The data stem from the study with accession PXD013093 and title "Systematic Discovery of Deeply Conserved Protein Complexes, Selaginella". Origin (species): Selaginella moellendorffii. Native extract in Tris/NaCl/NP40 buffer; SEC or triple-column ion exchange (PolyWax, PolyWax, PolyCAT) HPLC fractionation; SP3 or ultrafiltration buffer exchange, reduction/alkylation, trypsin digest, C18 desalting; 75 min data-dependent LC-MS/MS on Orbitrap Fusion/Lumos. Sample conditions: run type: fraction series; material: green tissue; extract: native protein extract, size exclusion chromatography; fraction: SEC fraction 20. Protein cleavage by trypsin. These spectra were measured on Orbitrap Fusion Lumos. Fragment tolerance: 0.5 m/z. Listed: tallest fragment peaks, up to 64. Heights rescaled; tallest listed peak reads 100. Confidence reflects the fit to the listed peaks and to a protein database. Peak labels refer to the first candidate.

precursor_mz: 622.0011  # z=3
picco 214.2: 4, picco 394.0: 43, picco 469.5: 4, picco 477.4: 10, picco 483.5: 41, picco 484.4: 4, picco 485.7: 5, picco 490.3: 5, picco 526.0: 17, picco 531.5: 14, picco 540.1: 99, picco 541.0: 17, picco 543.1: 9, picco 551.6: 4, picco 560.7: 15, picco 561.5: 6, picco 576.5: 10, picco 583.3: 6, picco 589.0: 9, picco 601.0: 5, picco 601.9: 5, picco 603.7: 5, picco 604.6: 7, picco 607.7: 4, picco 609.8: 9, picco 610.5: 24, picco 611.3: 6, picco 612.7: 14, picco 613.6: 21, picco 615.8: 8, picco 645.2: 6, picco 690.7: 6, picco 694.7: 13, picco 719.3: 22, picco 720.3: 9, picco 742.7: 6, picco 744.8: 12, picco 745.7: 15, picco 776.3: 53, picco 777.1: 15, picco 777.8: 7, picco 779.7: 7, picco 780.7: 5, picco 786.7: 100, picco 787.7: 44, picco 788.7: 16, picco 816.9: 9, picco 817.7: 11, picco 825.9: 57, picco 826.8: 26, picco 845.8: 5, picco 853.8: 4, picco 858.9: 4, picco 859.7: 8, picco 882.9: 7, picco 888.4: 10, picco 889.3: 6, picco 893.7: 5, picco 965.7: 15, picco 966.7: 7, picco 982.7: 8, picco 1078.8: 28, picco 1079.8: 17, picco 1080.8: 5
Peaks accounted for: 477.4: y4 | 576.5: y5 | 786.7: y7 | 394.0: y7(2+) | 817.7: y16(2+) | 965.7: b10 | 483.5: b10(2+) | 1078.8: b11 | 540.1: b11(2+) | 645.2: b13(2+) | 694.7: b14(2+) | 845.8: b17(2+) | 779.7: b16-H2O(2+) | 787.7: y7 iso1 | 966.7: b10 iso1 | 1079.8: b11 iso1
Peptide call: VMQGHAGANVIPLVTSNR
Match probability: 0.99
PTMs: none
Elemental formula: C79H134N26O24S
Error: +1.6 ppm
Explained intensity: 46%
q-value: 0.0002
Residues the ladder does not order: V1-M2, Q3-V10, P12-L13, T15-N17